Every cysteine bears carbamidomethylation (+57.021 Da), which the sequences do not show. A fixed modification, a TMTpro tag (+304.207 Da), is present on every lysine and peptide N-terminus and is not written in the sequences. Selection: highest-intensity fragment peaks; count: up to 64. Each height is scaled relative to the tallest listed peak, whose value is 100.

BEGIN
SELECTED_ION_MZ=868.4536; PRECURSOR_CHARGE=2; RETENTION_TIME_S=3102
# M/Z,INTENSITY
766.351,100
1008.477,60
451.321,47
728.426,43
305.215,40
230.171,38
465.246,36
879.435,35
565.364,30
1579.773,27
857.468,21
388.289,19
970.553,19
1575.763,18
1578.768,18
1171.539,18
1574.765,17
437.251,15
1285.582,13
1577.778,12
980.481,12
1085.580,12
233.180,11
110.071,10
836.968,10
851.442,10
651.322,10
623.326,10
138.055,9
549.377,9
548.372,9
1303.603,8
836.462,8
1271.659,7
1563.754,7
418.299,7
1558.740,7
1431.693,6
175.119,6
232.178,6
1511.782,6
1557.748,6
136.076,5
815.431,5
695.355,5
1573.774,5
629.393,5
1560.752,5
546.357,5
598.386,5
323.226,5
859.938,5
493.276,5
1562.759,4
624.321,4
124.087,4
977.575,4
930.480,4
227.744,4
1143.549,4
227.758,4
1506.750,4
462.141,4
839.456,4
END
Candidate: CWDLEYNK
Confidence: 99%
Formula: C66[13C]14H120N14[15N]4O22S
Bond coverage: 7 of 7
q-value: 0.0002
Ions assigned: b3 (766.351), b5 (1008.477), y1 (451.321), y3 (728.426), intact tag (305.215), b1 (465.246), b4 (879.435), y2 (565.364), y4 (857.468), y5 (970.553), b6 (1171.539), a1 (437.251), b7 (1285.582), a5 (980.481), y6 (1085.580), a4 (851.442), b2 (651.322), a2 (623.326), y7 (1271.659), imm(Y) (136.076), precursor-NH3^2+ (859.938), a6 (1143.549), y4-H2O (839.456)

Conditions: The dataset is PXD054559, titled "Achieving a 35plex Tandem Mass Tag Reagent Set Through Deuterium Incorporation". Species: Homo sapiens. Experimental condition: material: cells. Protease for the digest: trypsin. Fragmentation technique: HCD.